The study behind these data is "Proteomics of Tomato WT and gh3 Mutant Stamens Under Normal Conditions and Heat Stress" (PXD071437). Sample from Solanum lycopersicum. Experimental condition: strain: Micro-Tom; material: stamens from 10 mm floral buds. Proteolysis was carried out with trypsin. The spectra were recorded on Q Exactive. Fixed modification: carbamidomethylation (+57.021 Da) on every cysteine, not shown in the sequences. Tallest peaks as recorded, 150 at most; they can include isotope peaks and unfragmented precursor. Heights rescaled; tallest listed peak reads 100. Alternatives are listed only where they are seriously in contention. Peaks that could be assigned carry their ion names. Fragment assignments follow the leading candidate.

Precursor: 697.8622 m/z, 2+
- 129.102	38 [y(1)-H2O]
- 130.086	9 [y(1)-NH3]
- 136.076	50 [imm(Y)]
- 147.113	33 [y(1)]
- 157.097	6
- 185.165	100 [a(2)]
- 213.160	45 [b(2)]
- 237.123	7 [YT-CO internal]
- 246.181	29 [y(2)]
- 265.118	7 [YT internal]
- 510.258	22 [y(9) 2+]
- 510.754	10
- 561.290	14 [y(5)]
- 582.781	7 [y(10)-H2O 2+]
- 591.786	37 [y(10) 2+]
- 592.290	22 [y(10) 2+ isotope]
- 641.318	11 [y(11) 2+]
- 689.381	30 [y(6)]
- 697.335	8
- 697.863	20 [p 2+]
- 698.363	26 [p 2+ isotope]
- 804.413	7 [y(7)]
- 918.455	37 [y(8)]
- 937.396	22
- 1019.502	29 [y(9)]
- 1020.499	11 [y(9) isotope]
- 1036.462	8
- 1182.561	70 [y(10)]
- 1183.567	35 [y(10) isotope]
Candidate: LVYTNDKGEEVK, 99%
Modified residues: none; Theoretical neutral mass: 1393.7089 Da; Mass error: +0.7 ppm; Explained intensity: 93%; Bonds covered: 9 of 11; Protein: Ferredoxin--NADP reductase, chloroplastic (LOC101261284, A0A3Q7F8X2); Residues: 166-177; Taxon: Solanum lycopersicum; Neutral mass: 1393.710 Da